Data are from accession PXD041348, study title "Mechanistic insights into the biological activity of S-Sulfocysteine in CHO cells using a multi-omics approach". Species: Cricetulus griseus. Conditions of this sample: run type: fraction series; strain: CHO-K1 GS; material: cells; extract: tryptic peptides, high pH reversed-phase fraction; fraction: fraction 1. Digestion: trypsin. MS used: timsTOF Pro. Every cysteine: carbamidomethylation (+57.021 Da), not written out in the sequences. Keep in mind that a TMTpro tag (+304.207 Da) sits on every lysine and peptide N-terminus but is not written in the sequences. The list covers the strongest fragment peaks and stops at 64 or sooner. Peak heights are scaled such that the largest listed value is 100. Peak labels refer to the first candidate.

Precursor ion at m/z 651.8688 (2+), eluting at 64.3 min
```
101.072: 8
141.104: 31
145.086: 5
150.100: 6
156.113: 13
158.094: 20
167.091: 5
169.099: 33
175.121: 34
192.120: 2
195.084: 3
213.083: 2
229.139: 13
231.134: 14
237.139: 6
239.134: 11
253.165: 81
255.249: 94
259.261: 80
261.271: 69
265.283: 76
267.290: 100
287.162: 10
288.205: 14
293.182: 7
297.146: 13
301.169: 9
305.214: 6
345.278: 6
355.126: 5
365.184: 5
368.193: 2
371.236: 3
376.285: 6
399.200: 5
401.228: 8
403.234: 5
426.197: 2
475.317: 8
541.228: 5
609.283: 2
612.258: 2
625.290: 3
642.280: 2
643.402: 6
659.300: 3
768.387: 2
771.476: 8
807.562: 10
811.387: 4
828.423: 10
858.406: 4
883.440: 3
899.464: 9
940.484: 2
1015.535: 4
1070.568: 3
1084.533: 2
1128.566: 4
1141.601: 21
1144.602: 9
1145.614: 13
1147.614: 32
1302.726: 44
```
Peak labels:
ion	m/z
imm Q	101.07
y1-NH3	158.09
y1	175.12
y2	288.21
cleaved tag	305.21
a1	376.29
y3	403.23
b2	475.32
b4	643.40
b5	771.48
y7-NH3	811.39
y7	828.42
y8	899.46
b7	1015.54
Assignment: VAPAQEDLR
Reliability: good
Other candidates: none found
Mods: only the fixed ones
Calculated mass: 1301.7264 Da
Mass error: -2.6 ppm
Measured neutral mass: 1301.723 Da